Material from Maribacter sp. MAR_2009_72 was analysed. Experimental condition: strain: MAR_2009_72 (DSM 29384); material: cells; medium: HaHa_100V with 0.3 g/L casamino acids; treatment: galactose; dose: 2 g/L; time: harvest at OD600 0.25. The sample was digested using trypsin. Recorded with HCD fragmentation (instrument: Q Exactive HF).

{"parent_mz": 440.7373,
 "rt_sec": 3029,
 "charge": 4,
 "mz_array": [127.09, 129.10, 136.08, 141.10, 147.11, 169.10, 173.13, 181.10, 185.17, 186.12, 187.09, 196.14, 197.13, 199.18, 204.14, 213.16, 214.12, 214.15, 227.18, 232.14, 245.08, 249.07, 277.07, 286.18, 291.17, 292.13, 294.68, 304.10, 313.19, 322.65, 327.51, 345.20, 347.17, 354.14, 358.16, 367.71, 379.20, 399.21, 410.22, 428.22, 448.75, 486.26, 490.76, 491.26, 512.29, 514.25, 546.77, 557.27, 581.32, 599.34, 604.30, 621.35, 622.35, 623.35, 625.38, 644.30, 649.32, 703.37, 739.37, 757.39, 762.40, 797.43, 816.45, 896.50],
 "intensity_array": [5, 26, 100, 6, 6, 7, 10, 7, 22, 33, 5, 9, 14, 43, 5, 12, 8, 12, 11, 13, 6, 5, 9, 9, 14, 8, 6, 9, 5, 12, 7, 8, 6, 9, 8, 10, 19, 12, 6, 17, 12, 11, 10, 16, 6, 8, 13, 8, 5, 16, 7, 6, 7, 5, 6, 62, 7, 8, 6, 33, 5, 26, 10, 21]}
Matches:
1) LKDELYQIISEHSGK, 99%
Modified residues: none; Formula: C78H126N20O26; Mass error: +2.8 ppm; Share of listed intensity explained: 58%; Backbone bonds with an ion: 10 of 14; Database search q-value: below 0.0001; Residues whose order the peaks leave open: L1-E4, Q7-I8
Matched peaks: Imm-Y (136.08); y6 (644.30); internal-II-CO (199.18); y7 (757.39); y2-H2O (186.12); y1-H2O (129.10); y7++ (379.20); y4 (428.22); b5 (599.34); y9-NH3++ (491.26); y3 (291.17); y6++ (322.65); b4 (486.26); internal-II (227.18); y9-H2O++ (490.76); internal-SEH (354.14); internal-DEL (358.16); y5 (557.27); internal-YQ (292.13); y7-H2O (739.37); internal-DE (245.08); y1 (147.11); y4-H2O (410.22); b5-H2O (581.32); y2 (204.14); b6 (762.40)